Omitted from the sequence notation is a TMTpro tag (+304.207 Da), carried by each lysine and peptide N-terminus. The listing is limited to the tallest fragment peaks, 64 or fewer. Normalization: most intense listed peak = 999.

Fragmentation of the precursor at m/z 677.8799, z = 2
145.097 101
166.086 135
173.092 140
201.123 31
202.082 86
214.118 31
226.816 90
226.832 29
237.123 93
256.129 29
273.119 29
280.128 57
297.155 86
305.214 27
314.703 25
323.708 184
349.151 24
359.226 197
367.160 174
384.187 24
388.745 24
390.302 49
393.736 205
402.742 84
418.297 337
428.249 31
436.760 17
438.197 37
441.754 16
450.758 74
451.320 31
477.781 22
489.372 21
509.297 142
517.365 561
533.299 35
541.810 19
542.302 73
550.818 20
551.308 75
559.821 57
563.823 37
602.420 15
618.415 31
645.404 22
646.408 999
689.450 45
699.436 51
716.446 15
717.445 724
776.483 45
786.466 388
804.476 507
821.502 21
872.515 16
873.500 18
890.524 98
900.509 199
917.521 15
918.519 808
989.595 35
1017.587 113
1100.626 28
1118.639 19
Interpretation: LVEASNVTAF (confident, 99%)
Mods: only the fixed ones; Error: -0.9 ppm; Matched intensity: 74%; Bonds covered: 9 of 9; Protein: Outer membrane protein beta-barrel domain-containing protein (Bd3340, Q6MI35); Position in protein: 85-94; Organism: Bdellovibrio bacteriovorus
Fragment ions: 166.086 [y(1)], 237.123 [y(2)], 418.297 [b(1)], 517.365 [b(2)], 646.408 [b(3)], 717.445 [b(4)], 804.476 [b(5)], 918.519 [b(6)], 1017.587 [b(7)], 1118.639 [b(8)], 699.436 [b(4)-H2O], 786.466 [b(5)-H2O], 900.509 [b(6)-H2O], 1100.626 [b(8)-H2O], 390.302 [a(1)], 489.372 [a(2)], 618.415 [a(3)], 689.450 [a(4)], 776.483 [a(5)], 890.524 [a(6)], 989.595 [a(7)], 145.097 [internal TA-CO], 173.092 [internal TA], 201.123 [internal VT], 202.082 [internal SN], 214.118 [internal NV], 273.119 [internal ASN], 305.214 [whole tag]

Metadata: The proteins underwent trypsin digestion. The peptides were measured on Orbitrap Fusion Lumos.